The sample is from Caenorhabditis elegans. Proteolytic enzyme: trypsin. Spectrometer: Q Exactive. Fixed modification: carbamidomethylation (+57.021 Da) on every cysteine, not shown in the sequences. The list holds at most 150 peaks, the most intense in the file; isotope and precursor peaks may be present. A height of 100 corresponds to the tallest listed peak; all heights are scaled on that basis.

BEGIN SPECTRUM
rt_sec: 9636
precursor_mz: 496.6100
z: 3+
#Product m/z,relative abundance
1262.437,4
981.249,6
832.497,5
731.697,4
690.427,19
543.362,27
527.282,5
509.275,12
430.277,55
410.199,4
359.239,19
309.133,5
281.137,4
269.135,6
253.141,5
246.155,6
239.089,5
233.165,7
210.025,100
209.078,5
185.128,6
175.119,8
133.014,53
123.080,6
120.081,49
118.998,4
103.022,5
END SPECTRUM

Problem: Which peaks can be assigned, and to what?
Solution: 175.12 = y1 +R; 246.16 = y2 +A; 359.24 = y3 +I; 430.28 = y4 +A; 543.36 = y5 +L; 690.43 = y6 +F; 832.50 = y8 +AA; 527.28 = b5; 410.20 = b4-H2O; 509.28 = b5-H2O; 185.13 = int. AL; 120.08 = imm. F

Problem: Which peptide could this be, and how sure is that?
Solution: {"EALNVEAAFLAIAR": "99%"}